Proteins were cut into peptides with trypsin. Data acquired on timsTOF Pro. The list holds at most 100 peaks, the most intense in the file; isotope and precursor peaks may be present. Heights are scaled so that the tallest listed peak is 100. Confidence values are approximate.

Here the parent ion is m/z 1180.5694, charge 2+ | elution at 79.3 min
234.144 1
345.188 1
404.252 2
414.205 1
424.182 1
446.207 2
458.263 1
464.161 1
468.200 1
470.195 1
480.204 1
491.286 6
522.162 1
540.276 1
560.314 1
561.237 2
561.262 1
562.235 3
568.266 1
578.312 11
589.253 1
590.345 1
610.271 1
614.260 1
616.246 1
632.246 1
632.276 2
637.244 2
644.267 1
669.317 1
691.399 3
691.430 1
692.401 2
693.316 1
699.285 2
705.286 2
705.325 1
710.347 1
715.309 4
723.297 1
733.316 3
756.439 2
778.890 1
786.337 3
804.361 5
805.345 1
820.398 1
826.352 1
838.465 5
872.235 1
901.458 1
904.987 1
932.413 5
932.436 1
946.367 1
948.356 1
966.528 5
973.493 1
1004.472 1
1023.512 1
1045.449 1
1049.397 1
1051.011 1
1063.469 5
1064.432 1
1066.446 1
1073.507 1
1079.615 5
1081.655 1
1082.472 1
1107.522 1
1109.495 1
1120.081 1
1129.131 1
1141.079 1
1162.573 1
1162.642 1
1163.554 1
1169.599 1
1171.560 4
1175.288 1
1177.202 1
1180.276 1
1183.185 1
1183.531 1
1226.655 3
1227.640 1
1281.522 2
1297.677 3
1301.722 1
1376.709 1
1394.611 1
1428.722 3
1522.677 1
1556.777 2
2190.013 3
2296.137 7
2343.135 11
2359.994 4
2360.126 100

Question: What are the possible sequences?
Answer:
#1 VAM(ox)QDATAQMAM(ox)LQFISSGLSK [98%]

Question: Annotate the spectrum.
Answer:
234.144  y2
404.252  y4
446.207  b4
491.286  y5
560.314  y6-H2O
561.237  b5
578.312  y6
614.260  b6-H2O
632.276  b6
669.317  b7-CH4SO
691.399  y7
692.401  y7 isotope
705.325  a7
715.309  b7-H2O
733.316  b7
778.890  y14++
786.337  b8-H2O
804.361  b8
838.465  y8
932.413  b9
966.528  y9
1045.449  b10-H2O
1063.469  b10
1079.615  y10
1162.642  y11-CH4SO
1171.560  precursor-H2O++
1226.655  y11
1281.522  b12
1297.677  y12
1394.611  b13
1428.722  y13
1522.677  b14
1556.777  y14
2190.013  y20
2360.126  precursor

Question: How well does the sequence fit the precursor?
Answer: Computed m/z 1180.5684, giving +0.9 ppm error.

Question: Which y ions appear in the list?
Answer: y2, y4, y5, y6, y7, y8, y9, y10, y11, y12, y13, y14 and y20.

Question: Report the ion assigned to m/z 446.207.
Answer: m/z 446.207: b4, the first 4 residues (VAMQ), charge 1+.

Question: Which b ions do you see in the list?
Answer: b4, b5, b6, b7, b8, b9, b10, b12, b13 and b14.